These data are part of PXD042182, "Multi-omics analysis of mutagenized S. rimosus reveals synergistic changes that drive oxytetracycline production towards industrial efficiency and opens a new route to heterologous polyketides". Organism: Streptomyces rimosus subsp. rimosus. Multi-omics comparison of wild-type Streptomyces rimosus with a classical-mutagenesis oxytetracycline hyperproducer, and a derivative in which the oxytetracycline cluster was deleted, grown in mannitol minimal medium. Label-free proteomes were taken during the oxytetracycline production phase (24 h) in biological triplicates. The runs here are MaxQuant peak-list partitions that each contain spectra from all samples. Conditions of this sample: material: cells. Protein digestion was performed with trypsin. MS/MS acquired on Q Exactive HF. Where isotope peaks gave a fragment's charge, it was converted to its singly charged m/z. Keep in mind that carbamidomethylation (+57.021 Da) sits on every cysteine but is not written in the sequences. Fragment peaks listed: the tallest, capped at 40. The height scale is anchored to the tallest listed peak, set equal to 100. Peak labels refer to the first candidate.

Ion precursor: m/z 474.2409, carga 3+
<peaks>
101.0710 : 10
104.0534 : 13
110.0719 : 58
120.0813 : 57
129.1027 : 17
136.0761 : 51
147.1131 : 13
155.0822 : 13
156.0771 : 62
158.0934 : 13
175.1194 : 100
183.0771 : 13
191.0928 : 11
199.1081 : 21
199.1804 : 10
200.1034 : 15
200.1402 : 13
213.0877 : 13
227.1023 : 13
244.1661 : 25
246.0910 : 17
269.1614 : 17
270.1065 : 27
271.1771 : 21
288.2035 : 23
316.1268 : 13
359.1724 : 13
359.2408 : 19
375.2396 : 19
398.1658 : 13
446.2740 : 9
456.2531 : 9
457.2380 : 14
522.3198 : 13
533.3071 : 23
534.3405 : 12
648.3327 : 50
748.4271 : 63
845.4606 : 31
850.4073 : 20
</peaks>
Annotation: 175.12: y1, 288.20: y2, 375.24: y3, 446.27: y4, 533.31: y5, 648.33: y6, 246.09: b2, 359.17: b3, 158.09: y1-NH3, 271.18: y2-NH3, 104.05: imm M
Peptide: MNLLDSVDSASLR 0.99
PTMs: none
Monoisotopic mass: 1419.7028 Da
Cleavages seen: 8 of 12
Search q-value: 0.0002
Protein: Large ribosomal subunit protein bL19 (rplS, A0ABY3YXD9)
Location: 1-13
Taxon: Streptomyces rimosus
Neutral mass: 1419.701 Da
Order not fixed by the main ion series: M1-N2, L4-V7